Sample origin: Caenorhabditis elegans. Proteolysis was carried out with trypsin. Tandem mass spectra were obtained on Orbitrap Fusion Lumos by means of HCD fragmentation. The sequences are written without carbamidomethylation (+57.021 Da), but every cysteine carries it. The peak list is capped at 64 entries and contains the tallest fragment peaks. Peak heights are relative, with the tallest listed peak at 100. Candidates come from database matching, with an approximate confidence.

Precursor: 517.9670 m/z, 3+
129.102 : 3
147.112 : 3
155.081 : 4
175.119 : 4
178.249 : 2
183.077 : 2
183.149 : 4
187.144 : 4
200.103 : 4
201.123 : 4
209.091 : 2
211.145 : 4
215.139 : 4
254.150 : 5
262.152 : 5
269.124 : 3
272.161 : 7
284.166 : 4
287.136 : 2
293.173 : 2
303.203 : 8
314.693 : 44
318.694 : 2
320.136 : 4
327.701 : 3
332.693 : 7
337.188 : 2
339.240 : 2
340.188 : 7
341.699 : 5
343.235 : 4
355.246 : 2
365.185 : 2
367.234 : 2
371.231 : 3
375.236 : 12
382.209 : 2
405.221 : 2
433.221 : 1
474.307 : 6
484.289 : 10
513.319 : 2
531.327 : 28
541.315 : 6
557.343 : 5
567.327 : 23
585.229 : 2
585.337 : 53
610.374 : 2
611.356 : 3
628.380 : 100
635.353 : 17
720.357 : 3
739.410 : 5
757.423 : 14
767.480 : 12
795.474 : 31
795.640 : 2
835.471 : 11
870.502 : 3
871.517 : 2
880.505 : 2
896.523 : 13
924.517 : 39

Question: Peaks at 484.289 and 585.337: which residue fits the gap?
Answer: The spacing comes out at 101.048. That corresponds to threonine (T), residue mass 101.048.

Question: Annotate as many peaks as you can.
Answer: y1 at 175.119; y2 at 262.152; y3 at 375.236; y4 at 474.307; y5 at 531.327; y6 at 628.380; y6++ at 314.693; y7 at 757.423; y8 at 870.502; b3 at 355.246; b4 at 484.289; b5 at 585.337; b5++ at 293.173; b6++ at 341.699; b7 at 795.474; b8 at 924.517; y5-H2O at 513.319; y6-H2O at 610.374; y6-NH3 at 611.356; y7-H2O at 739.410; b5-H2O at 567.327; b5-H2O++ at 284.166; b6-H2O++ at 332.693; a5 at 557.343; a7 at 767.480; a8 at 896.523; int(PG) at 155.081; int(PL-CO) at 183.149; int(IS) at 201.123; int(PL) at 211.145; int(PGV) at 254.150; int(PLE) at 340.188; int(PGVI) at 367.234

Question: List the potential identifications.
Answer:
1. RVVETPLEPGVISR, 99%

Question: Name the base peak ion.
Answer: The ion y6 accounts for m/z 628.380: the last 6 residues (PGVISR), charge 1+.